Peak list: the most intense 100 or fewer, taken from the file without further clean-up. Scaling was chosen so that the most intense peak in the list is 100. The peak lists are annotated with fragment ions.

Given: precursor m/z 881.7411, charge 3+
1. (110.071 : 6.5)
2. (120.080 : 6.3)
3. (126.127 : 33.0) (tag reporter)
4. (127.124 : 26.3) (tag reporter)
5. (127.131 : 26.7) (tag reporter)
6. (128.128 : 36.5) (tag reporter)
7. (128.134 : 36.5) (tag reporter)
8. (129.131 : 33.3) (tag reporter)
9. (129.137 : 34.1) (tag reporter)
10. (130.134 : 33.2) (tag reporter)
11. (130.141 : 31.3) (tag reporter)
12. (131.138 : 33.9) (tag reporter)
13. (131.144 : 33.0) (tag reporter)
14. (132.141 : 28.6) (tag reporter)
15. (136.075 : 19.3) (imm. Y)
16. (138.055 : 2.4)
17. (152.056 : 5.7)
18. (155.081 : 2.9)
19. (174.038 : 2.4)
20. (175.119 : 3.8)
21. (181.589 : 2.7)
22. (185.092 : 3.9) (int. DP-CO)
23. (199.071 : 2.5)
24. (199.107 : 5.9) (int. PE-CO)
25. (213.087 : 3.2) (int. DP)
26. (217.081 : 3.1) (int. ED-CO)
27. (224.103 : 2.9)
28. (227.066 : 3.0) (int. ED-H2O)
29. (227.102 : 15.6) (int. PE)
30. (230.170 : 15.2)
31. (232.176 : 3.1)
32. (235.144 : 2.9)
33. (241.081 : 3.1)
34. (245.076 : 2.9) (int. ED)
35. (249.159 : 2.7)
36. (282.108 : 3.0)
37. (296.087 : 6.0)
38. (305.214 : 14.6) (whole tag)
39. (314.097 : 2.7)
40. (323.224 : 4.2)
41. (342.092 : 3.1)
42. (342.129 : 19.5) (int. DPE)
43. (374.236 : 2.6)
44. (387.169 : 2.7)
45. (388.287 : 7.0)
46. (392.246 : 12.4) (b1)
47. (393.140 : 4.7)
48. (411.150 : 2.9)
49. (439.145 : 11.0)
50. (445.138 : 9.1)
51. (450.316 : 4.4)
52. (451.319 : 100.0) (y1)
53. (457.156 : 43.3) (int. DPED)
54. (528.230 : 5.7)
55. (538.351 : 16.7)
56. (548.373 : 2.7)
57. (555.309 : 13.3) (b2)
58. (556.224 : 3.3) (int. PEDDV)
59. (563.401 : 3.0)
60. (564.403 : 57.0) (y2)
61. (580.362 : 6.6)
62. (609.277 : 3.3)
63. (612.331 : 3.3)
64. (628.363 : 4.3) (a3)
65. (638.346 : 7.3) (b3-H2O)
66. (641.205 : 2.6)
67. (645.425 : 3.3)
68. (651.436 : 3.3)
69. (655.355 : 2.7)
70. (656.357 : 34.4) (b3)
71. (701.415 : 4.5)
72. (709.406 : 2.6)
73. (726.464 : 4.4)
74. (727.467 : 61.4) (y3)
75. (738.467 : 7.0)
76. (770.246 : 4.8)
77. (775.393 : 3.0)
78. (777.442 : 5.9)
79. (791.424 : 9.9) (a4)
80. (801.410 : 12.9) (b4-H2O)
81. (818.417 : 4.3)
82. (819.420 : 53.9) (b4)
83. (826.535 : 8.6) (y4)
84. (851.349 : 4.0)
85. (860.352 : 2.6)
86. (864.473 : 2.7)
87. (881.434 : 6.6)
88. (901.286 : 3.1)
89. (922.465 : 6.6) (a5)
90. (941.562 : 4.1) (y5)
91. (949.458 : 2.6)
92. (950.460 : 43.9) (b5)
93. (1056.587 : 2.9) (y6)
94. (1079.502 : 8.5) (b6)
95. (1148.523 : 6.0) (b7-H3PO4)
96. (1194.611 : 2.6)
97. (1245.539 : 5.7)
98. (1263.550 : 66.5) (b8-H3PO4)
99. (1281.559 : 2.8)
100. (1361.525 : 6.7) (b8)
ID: (+304.21)-SYTYMES(+79.97)DPEDDVYLK(+304.21) (0.99)
Chemical formula: C102[13C]14H174N19[15N]4O42PS
Theoretical neutral mass: 2642.1996 Da
Error: +0.7 ppm
Bonds covered: 13 of 15
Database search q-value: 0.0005
Species: Mus musculus
Precursor neutral mass: 2642.201 Da

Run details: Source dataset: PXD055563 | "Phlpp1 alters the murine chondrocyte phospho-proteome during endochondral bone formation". Sampled organism(s): Mus musculus. The sample: material: chondrocytes; extract: phosphopeptide enriched (Fe-NTA); fraction: 02. Proteins were digested with trypsin. Instrument = Orbitrap Fusion Lumos.